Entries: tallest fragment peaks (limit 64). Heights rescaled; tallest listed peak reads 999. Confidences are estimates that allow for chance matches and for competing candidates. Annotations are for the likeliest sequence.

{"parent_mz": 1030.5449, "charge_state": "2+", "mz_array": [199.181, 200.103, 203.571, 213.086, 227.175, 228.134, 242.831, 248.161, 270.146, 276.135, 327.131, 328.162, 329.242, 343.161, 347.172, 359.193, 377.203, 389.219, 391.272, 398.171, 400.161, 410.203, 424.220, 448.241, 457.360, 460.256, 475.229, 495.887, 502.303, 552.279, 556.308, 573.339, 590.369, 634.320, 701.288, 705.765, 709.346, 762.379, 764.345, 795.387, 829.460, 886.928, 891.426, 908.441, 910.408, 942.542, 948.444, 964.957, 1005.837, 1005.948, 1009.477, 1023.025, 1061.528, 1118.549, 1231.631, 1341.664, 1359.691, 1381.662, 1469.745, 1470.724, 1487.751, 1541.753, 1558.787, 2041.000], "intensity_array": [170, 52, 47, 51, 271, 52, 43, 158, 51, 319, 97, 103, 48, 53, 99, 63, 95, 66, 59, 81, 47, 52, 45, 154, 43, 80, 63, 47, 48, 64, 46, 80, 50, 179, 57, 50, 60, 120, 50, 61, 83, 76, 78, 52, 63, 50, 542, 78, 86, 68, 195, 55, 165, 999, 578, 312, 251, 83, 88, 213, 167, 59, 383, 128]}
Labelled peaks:
- y2+ +TK, 248.16
- y3+ +E, 377.20
- y4+ +A, 448.24
- y5+ +W, 634.32
- y6+ +Q, 762.38
- y7+ +E, 891.43
- y8+ +G, 948.44
- y9+ +L, 1061.53
- y10+ +G, 1118.55
- y11+ +L, 1231.63
- y12+ +Q, 1359.69
- y13+ +Q, 1487.75
- y14+ +A, 1558.79
- b2+ +LL, 227.18
- b4+ +FQ, 502.30
- b5+ +A, 573.34
- b7+ +QQ, 829.46
- b8+ +L, 942.54
- y3-H2O+, 359.19
- y13-H2O+, 1469.75
- y13-NH3+, 1470.72
- y14-NH3+, 1541.75
- b5-NH3+, 556.31
- a2+, 199.18
- int(QA), 200.10
- int(GLG), 228.13
- int(FQ), 276.14
- int(QAQ), 328.16
- int(FQA), 347.17
- int(LFQ), 389.22
- int(LFQA), 460.26
- int(FQAQ), 475.23
First choice: LLFQAQQLGLGEQWAETK (high)
Modifications: none
Calculated mass: 2059.0738 Da
Error: +0.7 ppm
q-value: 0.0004
Observed mass: 2059.075 Da
Residues whose order the peaks leave open: F3-Q4, T17-K18

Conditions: The origin of the sample is Saccharomyces cerevisiae. Recorded for this sample: material: affinity pull-down eluate. Digestion of the proteins employed trypsin. For these measurements the instrument was Orbitrap Fusion Lumos. Note that fragments of known charge are reported as if singly charged.